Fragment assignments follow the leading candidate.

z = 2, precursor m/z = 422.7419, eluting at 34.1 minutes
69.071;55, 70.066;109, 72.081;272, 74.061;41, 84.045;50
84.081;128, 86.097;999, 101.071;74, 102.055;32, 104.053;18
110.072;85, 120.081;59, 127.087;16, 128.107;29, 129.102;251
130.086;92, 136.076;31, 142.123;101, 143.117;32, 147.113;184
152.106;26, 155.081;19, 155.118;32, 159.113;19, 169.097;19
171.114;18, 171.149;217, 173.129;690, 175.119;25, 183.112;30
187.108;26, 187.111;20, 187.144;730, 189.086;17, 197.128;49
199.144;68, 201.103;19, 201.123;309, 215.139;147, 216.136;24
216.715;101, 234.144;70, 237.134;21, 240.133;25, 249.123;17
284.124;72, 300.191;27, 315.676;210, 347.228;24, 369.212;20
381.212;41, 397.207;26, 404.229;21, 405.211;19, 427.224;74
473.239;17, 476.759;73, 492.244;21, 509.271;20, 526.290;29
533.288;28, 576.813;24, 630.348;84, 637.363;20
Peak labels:
70.066,P immonium
74.061,a1
84.045,E-H2O immonium
84.081,K-NH3 immonium
86.097,L/I immonium
102.055,E immonium
127.087,internal-PG-CO
129.102,y1-H2O
130.086,y1-NH3
147.113,y1
155.081,internal-PG
173.129,internal-LS-CO
183.112,internal-LS-H2O
187.144,a2
197.128,b2-H2O
201.123,internal-LS
215.139,b2
216.136,y2-H2O
234.144,y2
284.124,internal-PGE
315.676,y6^2
347.228,y3
369.212,b4
397.207,internal-LPGE
533.288,y5
630.348,y6
Peptide: TLPGELSK (99%)
Mass error: -1.1 ppm; Explained intensity: 71%; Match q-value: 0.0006; From protein: 28S rRNA (cytosine-C(5))-methyltransferase (Nop2, Q922K7); Position in protein: 73-80; Observed mass: 843.469 Da; Residues whose order the peaks leave open: T1-L2

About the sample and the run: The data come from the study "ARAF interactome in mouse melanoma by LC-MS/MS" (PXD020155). The sample was obtained from Mus musculus. The sample: strain: NRAS-mutated mouse melanoma cells; material: cultured melanoma cells; medium: HAM F-12 with 10% fetal bovine serum; extract: anti-ARAF immunoprecipitation, on-bead tryptic digest. Protease: trypsin. Fragmentation by HCD; spectra measured on Q Exactive HF-X.